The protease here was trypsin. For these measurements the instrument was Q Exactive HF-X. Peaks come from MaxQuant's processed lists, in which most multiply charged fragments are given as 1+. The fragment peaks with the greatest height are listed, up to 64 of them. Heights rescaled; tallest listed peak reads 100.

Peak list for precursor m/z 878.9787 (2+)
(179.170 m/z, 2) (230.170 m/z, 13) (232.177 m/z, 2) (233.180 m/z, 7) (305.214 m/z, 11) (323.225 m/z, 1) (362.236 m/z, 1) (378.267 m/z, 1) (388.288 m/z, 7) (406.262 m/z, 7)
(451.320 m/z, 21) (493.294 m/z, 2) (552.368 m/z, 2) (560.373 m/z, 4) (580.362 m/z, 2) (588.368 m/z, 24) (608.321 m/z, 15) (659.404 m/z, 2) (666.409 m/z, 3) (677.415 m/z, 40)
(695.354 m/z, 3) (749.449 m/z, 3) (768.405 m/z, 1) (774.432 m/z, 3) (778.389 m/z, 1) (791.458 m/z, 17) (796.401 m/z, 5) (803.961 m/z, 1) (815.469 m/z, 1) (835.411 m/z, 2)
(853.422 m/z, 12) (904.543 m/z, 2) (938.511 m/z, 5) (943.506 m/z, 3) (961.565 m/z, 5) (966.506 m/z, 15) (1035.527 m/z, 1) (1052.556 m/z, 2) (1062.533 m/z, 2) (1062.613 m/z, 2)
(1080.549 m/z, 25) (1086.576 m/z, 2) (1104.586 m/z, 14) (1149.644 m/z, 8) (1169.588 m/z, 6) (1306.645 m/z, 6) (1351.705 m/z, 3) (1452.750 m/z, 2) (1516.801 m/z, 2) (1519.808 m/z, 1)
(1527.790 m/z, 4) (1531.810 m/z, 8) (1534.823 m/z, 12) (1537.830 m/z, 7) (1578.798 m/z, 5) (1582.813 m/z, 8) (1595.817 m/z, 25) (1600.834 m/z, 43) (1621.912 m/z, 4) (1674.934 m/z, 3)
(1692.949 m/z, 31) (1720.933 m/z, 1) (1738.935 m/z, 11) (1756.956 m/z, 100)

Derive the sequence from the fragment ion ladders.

In neutral form, the 2+ precursor at m/z 878.9787 has a mass of 1755.943 Da.

Here is the y series, read from the C-terminus and starting from water plus a proton (19.018):
y1 451.320: +432.302 = K(+304.21)
y2 580.362: +129.042 = E
y3 677.415: +97.053 = P
y4 791.458: +114.043 = N
y5 904.543: +113.085 = L/I
y6 961.565: +57.022 = G
y7 1062.613: +101.048 = T
y8 1149.644: +87.031 = S
y10 1351.705: +202.061 = maybe A + M, or D + S; order not shown
Going from the last y ion to the whole peptide (MH+): 405.25 = T with the terminal +304.21

Take a proton (1.007) as the start and read the b series from the N-terminus:
b1 406.262: +405.255 = T with the terminal +304.21
b2 493.294: +87.032 = S
b3 608.321: +115.027 = D
b4 695.354: +87.033 = S
b5 796.401: +101.047 = T
b6 853.422: +57.021 = G
b7 966.506: +113.084 = L/I
b8 1080.549: +114.043 = N
b10 1306.645: +226.096 = maybe E + P; order not shown
The last b ion falls 432.29 short of MH+ minus water, which corresponds to K(+304.21)

Result: [+304.2071]-TSDSTGINPEK[+304.2071], 1755.950 Da (calculated). Telling L from I takes more than these masses.

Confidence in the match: confident
Assigned peaks: 305.214 intact tag, 378.267 a1, 406.262 b1, 451.320 y1, 493.294 b2, 580.362 y2, 608.321 b3, 659.404 y3-H2O, 677.415 y3, 695.354 b4, 768.405 a5, 774.432 y4-NH3, 778.389 b5-H2O, 791.458 y4, 796.401 b5, 835.411 b6-H2O, 853.422 b6, 904.543 y5, 938.511 a7, 961.565 y6, 966.506 b7, 1052.556 a8, 1062.533 b8-H2O, 1062.613 y7, 1080.549 b8, 1149.644 y8, 1306.645 b10, 1351.705 y10, 1756.956 prec